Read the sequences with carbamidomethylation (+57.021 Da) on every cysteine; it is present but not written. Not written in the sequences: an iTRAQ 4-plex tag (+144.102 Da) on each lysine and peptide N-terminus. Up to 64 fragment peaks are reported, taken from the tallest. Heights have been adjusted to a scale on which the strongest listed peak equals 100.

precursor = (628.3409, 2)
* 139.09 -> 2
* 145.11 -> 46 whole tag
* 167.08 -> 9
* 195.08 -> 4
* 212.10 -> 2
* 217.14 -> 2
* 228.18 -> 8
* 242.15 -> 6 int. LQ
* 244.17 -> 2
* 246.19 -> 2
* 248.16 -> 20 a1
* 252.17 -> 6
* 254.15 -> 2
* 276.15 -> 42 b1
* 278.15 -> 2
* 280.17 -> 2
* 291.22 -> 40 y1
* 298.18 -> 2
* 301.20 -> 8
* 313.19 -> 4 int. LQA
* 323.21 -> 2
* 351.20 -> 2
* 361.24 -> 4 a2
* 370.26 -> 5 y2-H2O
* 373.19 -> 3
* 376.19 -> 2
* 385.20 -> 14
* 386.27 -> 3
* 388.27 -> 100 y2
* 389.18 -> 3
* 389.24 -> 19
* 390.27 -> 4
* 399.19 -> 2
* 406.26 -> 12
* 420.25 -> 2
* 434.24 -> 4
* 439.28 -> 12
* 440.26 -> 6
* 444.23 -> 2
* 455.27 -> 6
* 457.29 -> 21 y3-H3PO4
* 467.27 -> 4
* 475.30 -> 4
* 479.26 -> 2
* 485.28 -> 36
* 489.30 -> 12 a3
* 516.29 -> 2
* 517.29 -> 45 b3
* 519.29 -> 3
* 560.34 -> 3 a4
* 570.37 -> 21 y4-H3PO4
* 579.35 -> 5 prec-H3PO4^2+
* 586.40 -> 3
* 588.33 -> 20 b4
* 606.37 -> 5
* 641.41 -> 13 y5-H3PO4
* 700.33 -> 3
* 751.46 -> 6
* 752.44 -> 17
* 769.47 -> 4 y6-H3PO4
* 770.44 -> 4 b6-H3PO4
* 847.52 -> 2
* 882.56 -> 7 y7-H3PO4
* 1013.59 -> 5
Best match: MLQAIS[Phospho]PK (0.50); or MLQALS[Phospho]PK (0.50)
Measured neutral mass: 1254.667 Da

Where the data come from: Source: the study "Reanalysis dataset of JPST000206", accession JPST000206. Sample organism: Homo sapiens. Recorded for this sample: strain: HCT116; material: cells; extract: IMAC phosphopeptide enrichment; itraq mix: metastatic clone (116, 117) and non-metastatic parent clone (114, 115). Peptides were produced with trypsin as the protease. Instrument for these spectra: LTQ Orbitrap Velos.